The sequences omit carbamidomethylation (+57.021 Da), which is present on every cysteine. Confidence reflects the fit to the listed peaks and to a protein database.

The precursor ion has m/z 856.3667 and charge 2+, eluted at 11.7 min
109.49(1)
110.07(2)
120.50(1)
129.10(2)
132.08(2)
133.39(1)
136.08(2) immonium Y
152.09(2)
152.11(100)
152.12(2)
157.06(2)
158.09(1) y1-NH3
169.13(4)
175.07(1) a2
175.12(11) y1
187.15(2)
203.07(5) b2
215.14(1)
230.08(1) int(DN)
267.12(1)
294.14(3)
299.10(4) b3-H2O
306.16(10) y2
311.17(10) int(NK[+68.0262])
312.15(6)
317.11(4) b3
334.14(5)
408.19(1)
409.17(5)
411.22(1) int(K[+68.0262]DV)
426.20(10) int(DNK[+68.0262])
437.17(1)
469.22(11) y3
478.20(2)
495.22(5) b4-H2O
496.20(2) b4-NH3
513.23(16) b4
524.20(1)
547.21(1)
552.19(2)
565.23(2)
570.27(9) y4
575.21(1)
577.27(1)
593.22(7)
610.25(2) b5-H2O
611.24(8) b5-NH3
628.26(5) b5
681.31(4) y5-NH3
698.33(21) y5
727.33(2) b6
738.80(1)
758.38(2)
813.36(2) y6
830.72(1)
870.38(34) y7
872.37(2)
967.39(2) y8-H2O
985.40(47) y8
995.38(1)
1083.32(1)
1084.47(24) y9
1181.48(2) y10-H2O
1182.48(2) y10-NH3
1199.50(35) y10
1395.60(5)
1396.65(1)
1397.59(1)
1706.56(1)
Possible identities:
  SDNK[+68.0262]DVDGDQTYMR [strong, 90%]
Modified residues: crotonylation on K4; Mass error: +1.9 ppm; Matched intensity: 62%; Backbone bonds with an ion: 12 of 13; Source protein: Outer membrane porin C (ompC, P06996); Protein's organism: Escherichia coli

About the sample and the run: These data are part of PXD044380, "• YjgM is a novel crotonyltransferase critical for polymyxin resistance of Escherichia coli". This one is from Escherichia coli. Conditions of this sample: material: whole-cell protein; genotype: wild type; extract: crotonyl-lysine peptide enrichment. The protease used was trypsin. Fragmentation: HCD; instrument: Q Exactive.